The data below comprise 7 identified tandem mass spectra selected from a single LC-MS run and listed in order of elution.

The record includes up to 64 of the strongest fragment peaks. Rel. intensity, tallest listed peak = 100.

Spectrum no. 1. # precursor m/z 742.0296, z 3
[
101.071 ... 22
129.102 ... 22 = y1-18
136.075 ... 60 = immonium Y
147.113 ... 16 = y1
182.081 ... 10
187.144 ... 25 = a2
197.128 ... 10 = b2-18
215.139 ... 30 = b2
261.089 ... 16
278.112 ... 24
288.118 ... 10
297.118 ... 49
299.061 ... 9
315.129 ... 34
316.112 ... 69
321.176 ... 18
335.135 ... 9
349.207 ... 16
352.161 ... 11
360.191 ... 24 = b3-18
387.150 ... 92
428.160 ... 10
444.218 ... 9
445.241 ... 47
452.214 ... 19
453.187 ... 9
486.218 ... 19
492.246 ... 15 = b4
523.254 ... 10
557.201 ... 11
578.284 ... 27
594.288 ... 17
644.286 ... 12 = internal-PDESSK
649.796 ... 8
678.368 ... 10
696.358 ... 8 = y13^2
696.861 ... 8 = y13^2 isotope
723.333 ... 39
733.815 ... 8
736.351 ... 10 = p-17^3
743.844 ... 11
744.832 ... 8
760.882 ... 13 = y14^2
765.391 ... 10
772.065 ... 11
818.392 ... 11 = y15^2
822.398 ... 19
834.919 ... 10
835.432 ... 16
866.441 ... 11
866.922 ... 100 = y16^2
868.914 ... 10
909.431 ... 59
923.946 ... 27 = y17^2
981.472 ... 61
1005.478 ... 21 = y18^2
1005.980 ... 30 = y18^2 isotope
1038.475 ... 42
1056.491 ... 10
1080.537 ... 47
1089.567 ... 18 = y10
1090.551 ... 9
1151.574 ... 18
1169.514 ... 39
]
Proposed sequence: LTYNPDESSKPNM[Oxidation]IDAATLK - 85%

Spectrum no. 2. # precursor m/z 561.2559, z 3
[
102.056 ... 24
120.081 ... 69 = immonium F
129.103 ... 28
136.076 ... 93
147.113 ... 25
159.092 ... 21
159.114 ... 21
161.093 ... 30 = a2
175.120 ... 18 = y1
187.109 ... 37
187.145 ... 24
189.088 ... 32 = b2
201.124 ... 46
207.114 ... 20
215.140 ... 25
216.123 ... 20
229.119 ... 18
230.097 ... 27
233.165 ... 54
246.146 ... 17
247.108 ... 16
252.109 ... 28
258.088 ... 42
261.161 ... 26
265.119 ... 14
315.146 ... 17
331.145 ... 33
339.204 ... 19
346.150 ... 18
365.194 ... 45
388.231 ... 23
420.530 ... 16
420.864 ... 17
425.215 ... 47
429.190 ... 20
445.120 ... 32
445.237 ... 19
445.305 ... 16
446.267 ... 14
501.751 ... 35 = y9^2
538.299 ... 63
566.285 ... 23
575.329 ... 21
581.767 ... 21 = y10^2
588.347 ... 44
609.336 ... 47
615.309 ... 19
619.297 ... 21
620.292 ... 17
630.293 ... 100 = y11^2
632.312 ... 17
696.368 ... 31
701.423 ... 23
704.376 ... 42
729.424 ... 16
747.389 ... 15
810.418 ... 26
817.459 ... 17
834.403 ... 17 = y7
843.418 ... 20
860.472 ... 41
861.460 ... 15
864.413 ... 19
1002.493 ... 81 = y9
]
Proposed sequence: TSSFPC[Carbamidomethyl]PAGHFNGFR - 90%

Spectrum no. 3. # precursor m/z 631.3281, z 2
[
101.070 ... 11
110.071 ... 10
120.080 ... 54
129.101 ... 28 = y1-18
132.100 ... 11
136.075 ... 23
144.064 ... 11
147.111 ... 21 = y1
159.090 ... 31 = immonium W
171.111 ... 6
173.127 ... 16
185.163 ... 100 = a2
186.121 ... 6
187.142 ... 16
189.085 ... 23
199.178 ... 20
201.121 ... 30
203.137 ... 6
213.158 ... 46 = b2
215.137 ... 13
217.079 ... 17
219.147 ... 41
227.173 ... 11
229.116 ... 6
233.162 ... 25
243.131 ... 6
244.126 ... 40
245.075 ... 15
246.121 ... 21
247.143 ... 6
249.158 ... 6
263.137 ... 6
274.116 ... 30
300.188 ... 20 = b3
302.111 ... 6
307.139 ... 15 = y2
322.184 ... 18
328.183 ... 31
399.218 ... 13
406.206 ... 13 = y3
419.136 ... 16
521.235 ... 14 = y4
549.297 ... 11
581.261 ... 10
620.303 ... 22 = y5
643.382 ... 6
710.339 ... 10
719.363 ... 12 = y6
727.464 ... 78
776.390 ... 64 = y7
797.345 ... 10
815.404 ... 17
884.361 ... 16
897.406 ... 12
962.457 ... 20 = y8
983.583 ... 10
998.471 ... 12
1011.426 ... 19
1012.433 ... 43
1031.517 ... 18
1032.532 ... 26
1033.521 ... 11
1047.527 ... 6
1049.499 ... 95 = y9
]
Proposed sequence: VISWGVVDVC[Carbamidomethyl]K - 99%

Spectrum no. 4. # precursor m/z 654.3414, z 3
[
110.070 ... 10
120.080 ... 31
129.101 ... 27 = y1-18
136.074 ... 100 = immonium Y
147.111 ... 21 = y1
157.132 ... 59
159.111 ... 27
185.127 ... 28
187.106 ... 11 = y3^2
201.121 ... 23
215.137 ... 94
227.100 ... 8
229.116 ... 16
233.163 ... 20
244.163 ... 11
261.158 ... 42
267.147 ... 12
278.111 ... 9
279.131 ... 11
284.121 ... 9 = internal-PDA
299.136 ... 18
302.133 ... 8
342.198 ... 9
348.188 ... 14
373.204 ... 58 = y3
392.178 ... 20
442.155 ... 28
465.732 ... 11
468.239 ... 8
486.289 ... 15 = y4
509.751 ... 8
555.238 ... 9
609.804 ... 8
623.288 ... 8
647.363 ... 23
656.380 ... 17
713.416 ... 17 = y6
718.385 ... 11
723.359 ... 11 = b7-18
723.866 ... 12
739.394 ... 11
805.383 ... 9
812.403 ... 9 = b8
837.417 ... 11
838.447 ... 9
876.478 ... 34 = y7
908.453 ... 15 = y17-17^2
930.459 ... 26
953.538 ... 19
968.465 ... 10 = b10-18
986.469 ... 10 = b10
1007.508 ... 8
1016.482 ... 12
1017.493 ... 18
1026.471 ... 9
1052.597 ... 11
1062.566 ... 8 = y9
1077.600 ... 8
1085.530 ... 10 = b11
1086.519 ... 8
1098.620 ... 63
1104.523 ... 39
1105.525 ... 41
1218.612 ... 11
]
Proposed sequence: KPDAELSASSVYNLLPEK - 90%

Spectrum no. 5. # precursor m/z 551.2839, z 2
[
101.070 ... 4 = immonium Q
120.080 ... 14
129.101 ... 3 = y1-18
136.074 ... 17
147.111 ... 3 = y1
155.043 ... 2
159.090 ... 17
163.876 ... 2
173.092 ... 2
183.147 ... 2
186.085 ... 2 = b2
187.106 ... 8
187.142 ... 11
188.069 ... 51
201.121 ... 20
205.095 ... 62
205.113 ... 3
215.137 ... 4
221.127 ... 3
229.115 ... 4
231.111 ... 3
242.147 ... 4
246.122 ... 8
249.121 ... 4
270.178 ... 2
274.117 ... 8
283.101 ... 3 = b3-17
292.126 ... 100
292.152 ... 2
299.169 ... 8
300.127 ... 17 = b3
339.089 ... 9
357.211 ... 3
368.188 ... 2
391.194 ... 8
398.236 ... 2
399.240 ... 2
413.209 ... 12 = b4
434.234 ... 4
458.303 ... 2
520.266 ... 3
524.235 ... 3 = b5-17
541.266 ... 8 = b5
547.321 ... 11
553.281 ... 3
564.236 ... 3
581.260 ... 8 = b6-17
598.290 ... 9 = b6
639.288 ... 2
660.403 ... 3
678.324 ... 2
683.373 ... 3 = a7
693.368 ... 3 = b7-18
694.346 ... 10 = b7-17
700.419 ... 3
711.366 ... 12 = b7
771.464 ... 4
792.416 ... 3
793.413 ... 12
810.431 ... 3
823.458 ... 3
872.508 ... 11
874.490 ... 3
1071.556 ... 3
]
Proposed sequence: GQNLQGIEDK - 98%

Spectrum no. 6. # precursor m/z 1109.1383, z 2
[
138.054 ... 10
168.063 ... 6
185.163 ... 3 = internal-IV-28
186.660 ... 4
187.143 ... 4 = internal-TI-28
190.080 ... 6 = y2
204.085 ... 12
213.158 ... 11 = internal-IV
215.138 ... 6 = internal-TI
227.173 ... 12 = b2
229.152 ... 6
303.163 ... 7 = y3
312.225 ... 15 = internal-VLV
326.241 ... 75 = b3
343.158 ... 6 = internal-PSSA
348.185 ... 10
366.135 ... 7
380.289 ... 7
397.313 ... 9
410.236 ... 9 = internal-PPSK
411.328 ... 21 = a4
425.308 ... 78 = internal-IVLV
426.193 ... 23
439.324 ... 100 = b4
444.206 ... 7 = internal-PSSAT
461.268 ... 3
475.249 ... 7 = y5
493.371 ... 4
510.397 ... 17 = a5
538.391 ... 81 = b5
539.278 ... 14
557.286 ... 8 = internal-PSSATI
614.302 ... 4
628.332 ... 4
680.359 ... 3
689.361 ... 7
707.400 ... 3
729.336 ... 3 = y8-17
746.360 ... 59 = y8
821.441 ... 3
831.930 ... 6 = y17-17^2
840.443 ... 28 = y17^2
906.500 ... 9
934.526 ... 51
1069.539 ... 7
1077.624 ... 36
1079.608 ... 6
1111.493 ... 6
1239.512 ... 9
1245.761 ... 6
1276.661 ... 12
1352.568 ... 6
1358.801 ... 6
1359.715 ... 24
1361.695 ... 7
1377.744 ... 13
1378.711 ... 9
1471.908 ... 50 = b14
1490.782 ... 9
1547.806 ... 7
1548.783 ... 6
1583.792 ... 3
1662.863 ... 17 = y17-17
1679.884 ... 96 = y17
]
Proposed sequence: LIVLVPPSKPTVNIPSSATIGN - 90%

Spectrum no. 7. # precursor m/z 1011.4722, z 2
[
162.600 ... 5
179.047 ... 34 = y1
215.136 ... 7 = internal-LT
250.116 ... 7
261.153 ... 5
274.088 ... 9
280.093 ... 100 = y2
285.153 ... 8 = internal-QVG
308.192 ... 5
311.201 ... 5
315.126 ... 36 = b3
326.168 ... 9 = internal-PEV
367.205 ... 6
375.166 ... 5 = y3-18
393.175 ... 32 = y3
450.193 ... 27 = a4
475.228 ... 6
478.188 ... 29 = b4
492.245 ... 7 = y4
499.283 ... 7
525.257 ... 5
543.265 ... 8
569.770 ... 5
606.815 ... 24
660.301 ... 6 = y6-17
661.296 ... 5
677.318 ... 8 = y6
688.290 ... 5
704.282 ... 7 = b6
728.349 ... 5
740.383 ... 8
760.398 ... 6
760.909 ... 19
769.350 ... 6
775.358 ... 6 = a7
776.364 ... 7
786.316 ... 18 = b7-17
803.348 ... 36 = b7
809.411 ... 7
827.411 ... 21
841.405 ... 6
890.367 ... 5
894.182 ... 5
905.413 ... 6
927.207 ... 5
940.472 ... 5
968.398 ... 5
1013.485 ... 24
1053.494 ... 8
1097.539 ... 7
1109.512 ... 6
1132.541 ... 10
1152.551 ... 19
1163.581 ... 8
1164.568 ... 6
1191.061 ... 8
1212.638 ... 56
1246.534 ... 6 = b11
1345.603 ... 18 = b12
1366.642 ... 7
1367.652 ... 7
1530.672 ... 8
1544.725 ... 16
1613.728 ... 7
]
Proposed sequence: AENYPEVSIDQVGQVLTC[Carbamidomethyl] - 99%

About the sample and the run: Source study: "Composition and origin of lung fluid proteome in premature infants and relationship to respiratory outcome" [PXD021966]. Species sampled: Homo sapiens. Recorded for this sample: material: tracheal aspirate; clinical group: intubated premature infant with lung injury. The enzyme used for digestion was trypsin. MS2 spectra: HCD, acquired on Q Exactive.